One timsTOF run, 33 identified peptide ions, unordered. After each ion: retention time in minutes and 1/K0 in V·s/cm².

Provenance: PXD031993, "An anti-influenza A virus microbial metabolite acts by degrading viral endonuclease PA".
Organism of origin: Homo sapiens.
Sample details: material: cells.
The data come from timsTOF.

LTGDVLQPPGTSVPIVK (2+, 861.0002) RT 57.0 min; 1/K0 = 1.115
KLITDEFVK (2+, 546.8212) RT 33.9 min; 1/K0 = 0.890
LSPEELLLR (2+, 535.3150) RT 61.7 min; 1/K0 = 0.875
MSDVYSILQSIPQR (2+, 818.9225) RT 71.0 min; 1/K0 = 1.053
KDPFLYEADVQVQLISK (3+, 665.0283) RT 63.1 min; 1/K0 = 0.873
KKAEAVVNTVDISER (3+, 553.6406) RT 18.4 min; 1/K0 = 0.859
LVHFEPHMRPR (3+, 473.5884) RT 15.7 min; 1/K0 = 0.840
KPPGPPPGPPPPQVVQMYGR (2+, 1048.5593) RT 41.4 min; 1/K0 = 1.226
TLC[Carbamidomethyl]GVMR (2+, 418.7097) RT 18.8 min; 1/K0 = 0.782
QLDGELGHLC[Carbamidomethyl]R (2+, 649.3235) RT 27.2 min; 1/K0 = 0.997
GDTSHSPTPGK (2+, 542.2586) RT 5.5 min; 1/K0 = 0.851
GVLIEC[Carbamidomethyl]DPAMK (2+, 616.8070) RT 37.1 min; 1/K0 = 0.927
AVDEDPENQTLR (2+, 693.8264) RT 17.0 min; 1/K0 = 0.968
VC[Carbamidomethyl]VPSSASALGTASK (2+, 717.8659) RT 30.0 min; 1/K0 = 1.013
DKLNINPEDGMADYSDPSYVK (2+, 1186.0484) RT 47.3 min; 1/K0 = 1.265
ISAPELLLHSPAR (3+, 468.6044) RT 47.7 min; 1/K0 = 0.808
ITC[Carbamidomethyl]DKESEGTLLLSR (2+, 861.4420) RT 31.4 min; 1/K0 = 1.089
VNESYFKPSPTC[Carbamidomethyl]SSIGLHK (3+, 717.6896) RT 31.8 min; 1/K0 = 0.977
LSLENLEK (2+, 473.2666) RT 50.2 min; 1/K0 = 0.852
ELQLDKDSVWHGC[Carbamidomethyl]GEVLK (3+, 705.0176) RT 43.7 min; 1/K0 = 0.955
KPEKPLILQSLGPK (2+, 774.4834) RT 34.6 min; 1/K0 = 1.064
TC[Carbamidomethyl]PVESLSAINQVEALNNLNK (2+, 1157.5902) RT 68.0 min; 1/K0 = 1.264
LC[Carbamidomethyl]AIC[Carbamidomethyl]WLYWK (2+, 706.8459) RT 78.7 min; 1/K0 = 0.983
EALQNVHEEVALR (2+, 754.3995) RT 27.9 min; 1/K0 = 1.065
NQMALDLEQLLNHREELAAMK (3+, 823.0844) RT 71.6 min; 1/K0 = 1.058
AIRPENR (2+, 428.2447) RT 6.6 min; 1/K0 = 0.808
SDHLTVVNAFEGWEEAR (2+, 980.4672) RT 62.3 min; 1/K0 = 1.162
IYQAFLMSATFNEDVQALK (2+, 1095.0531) RT 80.2 min; 1/K0 = 1.262
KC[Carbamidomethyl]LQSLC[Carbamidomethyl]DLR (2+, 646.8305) RT 24.5 min; 1/K0 = 0.973
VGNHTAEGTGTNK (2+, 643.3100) RT 1.4 min; 1/K0 = 0.922
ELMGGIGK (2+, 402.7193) RT 24.9 min; 1/K0 = 0.765
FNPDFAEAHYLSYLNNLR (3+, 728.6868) RT 73.2 min; 1/K0 = 0.922
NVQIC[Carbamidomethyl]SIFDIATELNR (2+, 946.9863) RT 84.2 min; 1/K0 = 1.149